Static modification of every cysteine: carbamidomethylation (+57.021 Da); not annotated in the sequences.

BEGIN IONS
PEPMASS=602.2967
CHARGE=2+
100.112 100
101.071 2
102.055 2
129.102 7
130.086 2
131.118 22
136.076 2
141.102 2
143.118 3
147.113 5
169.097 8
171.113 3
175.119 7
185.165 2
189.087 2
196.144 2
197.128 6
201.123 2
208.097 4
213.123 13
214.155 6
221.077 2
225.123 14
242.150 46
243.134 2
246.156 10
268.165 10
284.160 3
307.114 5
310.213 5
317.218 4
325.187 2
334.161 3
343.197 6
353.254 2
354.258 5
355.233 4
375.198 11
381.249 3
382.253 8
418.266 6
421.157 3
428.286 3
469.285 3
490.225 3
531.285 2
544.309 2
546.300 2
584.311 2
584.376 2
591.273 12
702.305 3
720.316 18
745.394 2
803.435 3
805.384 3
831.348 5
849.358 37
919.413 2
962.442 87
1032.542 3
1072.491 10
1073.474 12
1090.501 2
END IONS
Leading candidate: IQIEETDEAR
P(correct): 99%
Runners-up: none close
Mass error: +0.8 ppm | Share of listed intensity explained: 51% | Cleavages seen: 9 of 9 | Residues the ladder does not order: none
Fragment assignments:
175.12  y1
246.16  y2
375.20  y3
490.23  y4
591.27  y5
720.32  y6
849.36  y7
962.44  y8
1090.50  y9
242.15  b2
355.23  b3
702.31  y6-18
831.35  y7-18
1072.49  y9-18
1073.47  y9-17
225.12  b2-17
214.16  a2
243.13  internal IE
101.07  imm. Q
102.06  imm. E

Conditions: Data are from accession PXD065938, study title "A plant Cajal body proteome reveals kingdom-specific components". The sample was obtained from Nicotiana benthamiana. Sample conditions: material: leaf; extract: streptavidin-enriched biotinylated proteins; treatment: biotin labelling; method: Q Exactive HF, top7; pooled peak list. The protease used was trypsin. Where isotope peaks gave a fragment's charge, it was converted to its singly charged m/z.